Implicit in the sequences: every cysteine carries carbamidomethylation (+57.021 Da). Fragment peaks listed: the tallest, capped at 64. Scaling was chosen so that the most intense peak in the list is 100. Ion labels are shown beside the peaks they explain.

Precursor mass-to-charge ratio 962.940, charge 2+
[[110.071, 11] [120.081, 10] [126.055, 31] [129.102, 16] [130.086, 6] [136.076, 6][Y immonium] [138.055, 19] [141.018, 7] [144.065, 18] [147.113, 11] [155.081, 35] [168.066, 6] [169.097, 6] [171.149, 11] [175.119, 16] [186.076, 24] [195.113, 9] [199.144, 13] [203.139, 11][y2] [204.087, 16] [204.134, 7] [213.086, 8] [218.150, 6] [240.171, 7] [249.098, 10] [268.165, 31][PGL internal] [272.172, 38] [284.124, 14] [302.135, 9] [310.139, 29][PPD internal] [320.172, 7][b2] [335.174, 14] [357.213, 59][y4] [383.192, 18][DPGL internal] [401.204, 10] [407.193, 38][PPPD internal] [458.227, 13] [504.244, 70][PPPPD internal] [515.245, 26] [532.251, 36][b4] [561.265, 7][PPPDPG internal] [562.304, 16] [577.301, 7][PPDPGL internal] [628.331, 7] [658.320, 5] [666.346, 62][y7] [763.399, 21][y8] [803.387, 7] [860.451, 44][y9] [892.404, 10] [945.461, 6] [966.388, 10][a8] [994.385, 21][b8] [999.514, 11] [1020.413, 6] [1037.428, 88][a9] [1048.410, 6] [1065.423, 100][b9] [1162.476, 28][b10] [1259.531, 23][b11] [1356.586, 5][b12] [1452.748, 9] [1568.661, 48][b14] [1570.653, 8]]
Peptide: RYPDGNCMAPPPPDPGLA
Estimated probability: 0.99
Alternatives: n/a
Mods: only the fixed ones | Chemical formula: C83H125N23O26S2 | Bonds covered: 9 of 17 | Neutral mass: 1923.865 Da

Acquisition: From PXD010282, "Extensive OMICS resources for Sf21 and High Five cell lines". Organisms in this study: Spodoptera frugiperda and Trichoplusia ni. Experimental condition: strain: Sf21; material: cells; extract: tryptic peptides, high pH reversed-phase prefractionated; method: MaxQuant Andromeda peak list, HCD FTMS. Proteolysis was carried out with trypsin. These are deconvoluted peaks, so an ion of higher charge, the precursor included, can appear at its 1+ m/z.